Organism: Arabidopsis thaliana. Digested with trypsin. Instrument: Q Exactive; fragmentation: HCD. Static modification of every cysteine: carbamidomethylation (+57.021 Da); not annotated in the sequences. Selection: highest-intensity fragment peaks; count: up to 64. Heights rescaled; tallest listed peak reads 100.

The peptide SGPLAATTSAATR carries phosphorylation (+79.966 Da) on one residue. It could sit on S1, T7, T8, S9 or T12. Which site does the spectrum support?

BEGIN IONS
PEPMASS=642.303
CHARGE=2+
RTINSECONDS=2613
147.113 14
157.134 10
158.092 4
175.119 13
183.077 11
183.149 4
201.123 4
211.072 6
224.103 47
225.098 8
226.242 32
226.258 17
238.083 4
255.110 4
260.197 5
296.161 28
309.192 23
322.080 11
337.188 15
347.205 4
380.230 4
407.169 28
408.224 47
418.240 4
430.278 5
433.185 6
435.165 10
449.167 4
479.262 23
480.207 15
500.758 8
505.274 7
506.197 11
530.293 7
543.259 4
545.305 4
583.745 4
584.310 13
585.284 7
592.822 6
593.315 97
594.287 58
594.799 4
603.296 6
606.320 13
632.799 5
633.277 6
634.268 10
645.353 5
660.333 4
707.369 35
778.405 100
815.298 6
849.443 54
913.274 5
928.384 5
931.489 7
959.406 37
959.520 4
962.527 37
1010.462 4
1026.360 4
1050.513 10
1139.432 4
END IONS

Take y8 at 778.405, y9 at 849.443 and y10 at 962.527: this evidence fits S1 and not T7. The assignment to S1 agrees with y8 at 778.405, y9 at 849.443 and y10 at 962.527, while the assignment to T8 does not. The signal assigned to y8 at 778.405, y9 at 849.443 and y10 at 962.527 is compatible with S1 and not with S9. S1 is the site: S[Phospho]GPLAATTSAATR.

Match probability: 0.99
Fragment matches:
y1-NH3: 158.092
y1: 175.119
b3-H3PO4: 224.103
b3: 322.080
b4-H3PO4: 337.188
y3: 347.205
a4: 407.169
b5-H3PO4: 408.224
y4: 418.240
b4: 435.165
b6-H3PO4: 479.262
y5: 505.274
b5: 506.197
y11(2+): 530.293
parent-H3PO4(2+): 593.315
y6: 606.320
y7: 707.369
y8: 778.405
y9: 849.443
y10: 962.527